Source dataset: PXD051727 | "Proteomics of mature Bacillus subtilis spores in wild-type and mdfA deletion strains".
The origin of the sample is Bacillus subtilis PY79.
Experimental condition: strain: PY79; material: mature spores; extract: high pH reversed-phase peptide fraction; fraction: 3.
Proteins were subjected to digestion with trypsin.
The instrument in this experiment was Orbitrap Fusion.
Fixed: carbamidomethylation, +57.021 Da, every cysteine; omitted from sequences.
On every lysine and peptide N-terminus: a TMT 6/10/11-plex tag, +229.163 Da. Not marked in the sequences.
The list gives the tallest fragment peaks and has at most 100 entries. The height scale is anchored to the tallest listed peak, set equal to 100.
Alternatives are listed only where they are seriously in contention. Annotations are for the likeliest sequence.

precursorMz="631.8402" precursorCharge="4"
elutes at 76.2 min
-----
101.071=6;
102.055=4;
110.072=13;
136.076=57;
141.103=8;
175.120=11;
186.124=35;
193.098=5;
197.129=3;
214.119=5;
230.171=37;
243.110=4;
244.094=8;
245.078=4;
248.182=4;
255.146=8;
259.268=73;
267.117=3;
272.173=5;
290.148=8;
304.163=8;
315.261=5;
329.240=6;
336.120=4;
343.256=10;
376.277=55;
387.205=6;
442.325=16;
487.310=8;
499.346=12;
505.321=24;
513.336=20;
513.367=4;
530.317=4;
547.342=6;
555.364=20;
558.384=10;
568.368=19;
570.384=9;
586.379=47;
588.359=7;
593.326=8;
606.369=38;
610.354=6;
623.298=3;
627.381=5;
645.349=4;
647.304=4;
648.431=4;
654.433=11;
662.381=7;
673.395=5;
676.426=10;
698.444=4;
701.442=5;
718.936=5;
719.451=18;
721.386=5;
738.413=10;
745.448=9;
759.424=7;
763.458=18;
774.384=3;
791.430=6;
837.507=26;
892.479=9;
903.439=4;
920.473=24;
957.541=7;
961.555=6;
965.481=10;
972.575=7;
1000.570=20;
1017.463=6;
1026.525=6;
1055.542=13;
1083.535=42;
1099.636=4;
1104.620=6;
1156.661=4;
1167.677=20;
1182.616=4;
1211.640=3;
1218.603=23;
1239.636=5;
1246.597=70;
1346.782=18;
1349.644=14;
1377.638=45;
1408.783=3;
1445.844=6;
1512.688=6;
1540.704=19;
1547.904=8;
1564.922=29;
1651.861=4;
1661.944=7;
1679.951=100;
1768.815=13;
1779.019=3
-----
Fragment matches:
376.277	y1 +K
505.321	y2 +E
606.369	y3 +T
719.451	y4 +L
961.555	y7 +GGQ
343.256	b1 +L
442.325	b2 +V
499.346	b3 +G
586.379	b4 +S
837.507	b7 +PPG
1000.570	b8 +Y
1099.636	b9 +V
1156.661	b10 +G
487.310	y2-H2O
588.359	y3-H2O
701.442	y4-H2O
568.368	b4-H2O
315.261	a1
558.384	a4
972.575	a8
243.110	int(GGQ)
244.094	int(EGG)
336.120	int(GYD)
101.071	Imm-Q
102.055	Imm-E
136.076	Imm-Y
230.171	tag ion
Interpretation: LVGSPPGYVGYDEGGQLTEK (confidence 99%)
Molecular formula: C108[13C]8H180N24[15N]2O36
Calculated monoisotopic mass: 2523.3263 Da
Bond coverage: 13 of 19
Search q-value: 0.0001
Protein match: Negative regulator of genetic competence ClpC/MecB (clpC, P37571)
Taxon: Bacillus subtilis
Precursor neutral mass: 2523.332 Da
Stretches of unproven order: P5-G7, Y11-E13, G14-Q16